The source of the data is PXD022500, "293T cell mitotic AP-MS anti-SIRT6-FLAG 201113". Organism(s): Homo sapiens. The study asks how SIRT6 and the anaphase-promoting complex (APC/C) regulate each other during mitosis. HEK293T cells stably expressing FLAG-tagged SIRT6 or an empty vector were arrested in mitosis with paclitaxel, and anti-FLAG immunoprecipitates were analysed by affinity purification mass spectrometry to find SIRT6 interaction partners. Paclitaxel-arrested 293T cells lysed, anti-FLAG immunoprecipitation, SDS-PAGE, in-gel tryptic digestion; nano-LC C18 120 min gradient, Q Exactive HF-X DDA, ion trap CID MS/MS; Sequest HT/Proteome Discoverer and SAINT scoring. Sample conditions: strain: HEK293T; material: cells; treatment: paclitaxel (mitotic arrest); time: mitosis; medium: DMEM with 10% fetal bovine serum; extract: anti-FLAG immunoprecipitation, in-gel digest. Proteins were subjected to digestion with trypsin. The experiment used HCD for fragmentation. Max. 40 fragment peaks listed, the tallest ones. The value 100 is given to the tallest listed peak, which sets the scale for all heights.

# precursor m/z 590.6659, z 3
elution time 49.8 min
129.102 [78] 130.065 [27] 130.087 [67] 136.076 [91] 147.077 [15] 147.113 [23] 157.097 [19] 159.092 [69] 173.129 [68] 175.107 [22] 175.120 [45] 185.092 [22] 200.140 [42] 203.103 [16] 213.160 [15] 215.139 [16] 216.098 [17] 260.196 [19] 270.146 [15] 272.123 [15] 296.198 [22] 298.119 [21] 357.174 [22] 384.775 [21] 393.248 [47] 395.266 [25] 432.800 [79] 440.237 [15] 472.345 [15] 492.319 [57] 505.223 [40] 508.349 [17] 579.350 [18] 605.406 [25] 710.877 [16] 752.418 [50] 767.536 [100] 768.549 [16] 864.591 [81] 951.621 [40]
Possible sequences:
- TTSSQWQSPPVVVILK: 99%
PTMs: none | Chemical formula: C81H132N20O24 | Error: +2.0 ppm | Cleavages seen: 8 of 15 | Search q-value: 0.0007 | Protein's organism: Homo sapiens | Precursor neutral mass: 1768.976 Da | Residues the ladder does not order: S3-Q5, W6-Q7, P10-V12, V13-I14
Identified fragments: y1 = 147.11, y2 = 260.20, y4 = 472.35, y7 = 767.54, y8 = 864.59, y8(2+) = 432.80, y9 = 951.62, b2 = 203.10, b5 = 505.22, y1-18 = 129.10, y1-17 = 130.09, b2-18 = 185.09, b3-18 = 272.12, a2 = 175.11, int(VI) = 213.16, int(SQ) = 216.10, int(PVV) = 296.20, int(PPVV) = 393.25, int(PVVV) = 395.27, int(PPVVV) = 492.32, int(PVVVI) = 508.35, Imm-W = 159.09